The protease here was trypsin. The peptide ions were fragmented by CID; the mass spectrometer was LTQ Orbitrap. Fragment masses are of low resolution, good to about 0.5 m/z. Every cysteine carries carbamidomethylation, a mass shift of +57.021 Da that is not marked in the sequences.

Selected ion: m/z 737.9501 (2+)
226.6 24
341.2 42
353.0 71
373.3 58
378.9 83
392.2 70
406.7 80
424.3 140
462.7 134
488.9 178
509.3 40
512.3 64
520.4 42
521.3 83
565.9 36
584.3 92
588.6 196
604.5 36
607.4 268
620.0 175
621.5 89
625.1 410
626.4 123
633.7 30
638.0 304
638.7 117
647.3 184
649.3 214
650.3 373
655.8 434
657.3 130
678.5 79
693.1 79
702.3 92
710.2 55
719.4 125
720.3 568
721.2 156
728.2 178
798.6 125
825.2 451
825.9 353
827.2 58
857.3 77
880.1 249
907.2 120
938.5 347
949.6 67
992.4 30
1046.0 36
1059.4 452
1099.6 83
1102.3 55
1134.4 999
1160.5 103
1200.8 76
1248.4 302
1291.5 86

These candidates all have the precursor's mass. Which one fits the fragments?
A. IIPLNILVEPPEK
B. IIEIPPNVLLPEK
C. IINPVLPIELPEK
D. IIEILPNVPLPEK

It's C: IINPVLPIELPEK. Matched ions (b and y): 6 for A, 6 for B, 10 for C and 4 for D.

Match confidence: very high, 99%
Peak assignments:
341.2 b3
509.3 a5
520.4 b5-NH3
625.1 y11++
650.3 b6
710.2 y6-H2O
728.2 y6
825.2 y7
938.5 y8
1102.3 b10
1134.4 y10
1248.4 y11